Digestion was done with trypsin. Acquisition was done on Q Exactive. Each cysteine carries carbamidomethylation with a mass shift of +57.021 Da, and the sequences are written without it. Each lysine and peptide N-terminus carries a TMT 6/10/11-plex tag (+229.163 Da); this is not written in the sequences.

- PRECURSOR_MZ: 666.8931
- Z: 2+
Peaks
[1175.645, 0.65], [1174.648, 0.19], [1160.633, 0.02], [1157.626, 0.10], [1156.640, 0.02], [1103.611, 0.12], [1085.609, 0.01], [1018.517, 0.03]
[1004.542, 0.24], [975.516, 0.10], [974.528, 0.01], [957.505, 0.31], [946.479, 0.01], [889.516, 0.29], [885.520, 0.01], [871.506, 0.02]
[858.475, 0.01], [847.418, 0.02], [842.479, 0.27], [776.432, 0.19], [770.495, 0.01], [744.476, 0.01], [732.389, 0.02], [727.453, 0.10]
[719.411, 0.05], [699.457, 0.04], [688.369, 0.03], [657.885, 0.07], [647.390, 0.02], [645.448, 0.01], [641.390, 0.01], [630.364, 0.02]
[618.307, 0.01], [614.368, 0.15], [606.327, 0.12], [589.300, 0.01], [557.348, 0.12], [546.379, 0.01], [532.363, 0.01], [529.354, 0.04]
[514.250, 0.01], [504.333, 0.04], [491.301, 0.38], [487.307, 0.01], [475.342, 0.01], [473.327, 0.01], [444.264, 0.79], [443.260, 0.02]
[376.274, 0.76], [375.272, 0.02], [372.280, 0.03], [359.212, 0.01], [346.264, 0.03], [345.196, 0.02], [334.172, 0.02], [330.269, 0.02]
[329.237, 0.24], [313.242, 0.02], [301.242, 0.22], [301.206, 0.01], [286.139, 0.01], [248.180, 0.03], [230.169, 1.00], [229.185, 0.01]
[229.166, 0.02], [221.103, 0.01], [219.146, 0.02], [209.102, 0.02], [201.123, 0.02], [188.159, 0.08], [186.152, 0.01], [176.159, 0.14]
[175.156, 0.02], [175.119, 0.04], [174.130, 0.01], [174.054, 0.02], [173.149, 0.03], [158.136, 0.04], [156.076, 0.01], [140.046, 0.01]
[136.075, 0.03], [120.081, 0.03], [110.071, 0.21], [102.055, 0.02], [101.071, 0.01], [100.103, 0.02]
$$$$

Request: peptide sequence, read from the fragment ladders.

The precursor has m/z 666.8931 and charge 2+, which gives a neutral mass of 1331.772 Da.

Reading from the C-terminal end, the y series starts at water plus a proton (19.018):
y1 376.274: +357.256 = K(+229.16)
y2 491.301: +115.027 = D
y3 606.327: +115.026 = D
y4 719.411: +113.084 = L/I
y5 776.432: +57.021 = G
y6 889.516: +113.084 = L/I
y7 1004.542: +115.026 = D
Intact peptide (MH+) less the final y ion: 328.24 = V with the terminal +229.16

With a proton (1.007) as the starting point, the b ladder from the N-terminus reads:
b1 329.237: +328.230 = V with the terminal +229.16
b2 444.264: +115.027 = D
b3 557.348: +113.084 = L/I
b4 614.368: +57.020 = G
b5 727.453: +113.085 = L/I
b6 842.479: +115.026 = D
b7 957.505: +115.026 = D
MH+ - H2O - last b ion: 357.26 = K(+229.16)

The peptide that matches is VDLGLDDK, with a calculated mass of 1331.770 Da. Note that the steps do not separate L from I.

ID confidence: 99%
Peak annotations: {"intact tag": 230.169, "int DLG": 286.139, "a1": 301.242, "b1": 329.237, "y1": 376.274, "b2": 444.264, "y2": 491.301, "a3": 529.354, "b3": 557.348, "y3-NH3": 589.300, "y3": 606.327, "b4": 614.368, "precursor-H2O 2+": 657.885, "a5": 699.457, "y4": 719.411, "b5": 727.453, "y5": 776.432, "b6": 842.479, "y6-H2O": 871.506, "y6": 889.516, "b7": 957.505, "y7": 1004.542}